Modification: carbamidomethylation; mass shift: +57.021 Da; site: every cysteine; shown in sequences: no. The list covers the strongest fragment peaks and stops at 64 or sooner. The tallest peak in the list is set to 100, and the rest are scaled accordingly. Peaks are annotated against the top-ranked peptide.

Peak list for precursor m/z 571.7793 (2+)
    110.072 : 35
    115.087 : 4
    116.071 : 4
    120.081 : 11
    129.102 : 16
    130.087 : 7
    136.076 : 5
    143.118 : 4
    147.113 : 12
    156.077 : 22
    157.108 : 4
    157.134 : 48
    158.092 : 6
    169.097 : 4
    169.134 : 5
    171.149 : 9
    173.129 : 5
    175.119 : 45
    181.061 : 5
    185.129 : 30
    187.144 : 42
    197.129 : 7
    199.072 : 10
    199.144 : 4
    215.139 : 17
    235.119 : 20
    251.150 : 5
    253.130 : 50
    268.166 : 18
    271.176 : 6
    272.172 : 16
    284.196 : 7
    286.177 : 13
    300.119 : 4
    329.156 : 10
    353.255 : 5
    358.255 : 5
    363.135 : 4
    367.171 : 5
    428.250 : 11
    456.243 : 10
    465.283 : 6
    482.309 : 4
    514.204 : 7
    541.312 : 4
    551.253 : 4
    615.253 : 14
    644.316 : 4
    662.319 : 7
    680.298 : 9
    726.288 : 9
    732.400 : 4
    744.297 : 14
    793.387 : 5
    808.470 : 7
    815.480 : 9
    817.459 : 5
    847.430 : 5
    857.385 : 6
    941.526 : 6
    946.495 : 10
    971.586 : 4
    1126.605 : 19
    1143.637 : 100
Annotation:
- 156.077: y1+ +H
- 253.130: y2+ +P
- 367.171: y3+ +N
- 514.204: y4+ +M(ox)
- 615.253: y5+ +T
- 744.297: y6+ +E
- 857.385: y7+ +L
- 185.129: b2+ +AL
- 286.177: b3+ +T
- 235.119: y2-H2O+
- 551.253: y5-CH4SO+
- 680.298: y6-CH4SO+
- 726.288: y6-H2O+
- 793.387: y7-CH4SO+
- 268.166: b3-H2O+
- 157.134: a2+
- 363.135: internal-TM(ox)N
- 110.072: H immonium
Proposed sequence: ALTLETM(ox)NPH [almost certain, 99%]
Calculated monoisotopic mass: 1141.5438 Da
Mass error: +0.3 ppm
Share of listed intensity explained: 38%
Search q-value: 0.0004
Cleavage: one end was not made by the enzyme
Order not fixed by the main ion series: A1-L2

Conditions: Organisms in this study: Spodoptera frugiperda and Trichoplusia ni. Conditions of this sample: strain: Sf21; material: cells; extract: tryptic peptides, high pH reversed-phase prefractionated; method: MaxQuant Andromeda peak list, HCD FTMS. Proteins were subjected to digestion with trypsin. These are deconvoluted peaks, so an ion of higher charge, the precursor included, can appear at its 1+ m/z.